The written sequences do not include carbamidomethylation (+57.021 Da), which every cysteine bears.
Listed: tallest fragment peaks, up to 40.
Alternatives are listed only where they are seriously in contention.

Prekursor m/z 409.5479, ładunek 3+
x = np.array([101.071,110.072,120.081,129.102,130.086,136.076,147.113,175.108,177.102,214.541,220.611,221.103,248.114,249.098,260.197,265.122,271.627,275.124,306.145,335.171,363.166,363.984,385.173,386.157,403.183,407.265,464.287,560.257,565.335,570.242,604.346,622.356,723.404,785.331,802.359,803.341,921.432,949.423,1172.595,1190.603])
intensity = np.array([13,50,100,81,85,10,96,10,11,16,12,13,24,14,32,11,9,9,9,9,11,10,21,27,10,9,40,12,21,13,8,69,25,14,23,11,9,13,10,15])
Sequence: QHHTTGTGFIK, very strong, 99%
Explained intensity: 81%
Bonds covered: 8 of 10
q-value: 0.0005
Observed mass: 1225.622 Da
Ions assigned:
147.113,y1+ +K
260.197,y2+ +I
407.265,y3+ +F
464.287,y4+ +G
565.335,y5+ +T
622.356,y6+ +G
723.404,y7+ +T
403.183,b3+ +QHH
129.102,y1-H2O+
130.086,y1-NH3+
604.346,y6-H2O+
248.114,b2-H2O+
249.098,b2-NH3+
385.173,b3-H2O+
386.157,b3-NH3+
802.359,b8-H2O+
803.341,b8-NH3+
949.423,b9-H2O+
101.071,a1+
275.124,int HH
306.145,int TGF
363.166,int GTGF
110.072,imm. H
120.081,imm. F

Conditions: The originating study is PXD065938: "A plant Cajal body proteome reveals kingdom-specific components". Sampled organism(s): Nicotiana benthamiana. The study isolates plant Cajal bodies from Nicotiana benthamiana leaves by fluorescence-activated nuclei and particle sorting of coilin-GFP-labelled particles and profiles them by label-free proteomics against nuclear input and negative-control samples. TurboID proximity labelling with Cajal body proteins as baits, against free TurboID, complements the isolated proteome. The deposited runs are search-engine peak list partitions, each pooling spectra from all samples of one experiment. Cleaved with trypsin. Fragment peaks have been charge-reduced to 1+ wherever their charge could be determined.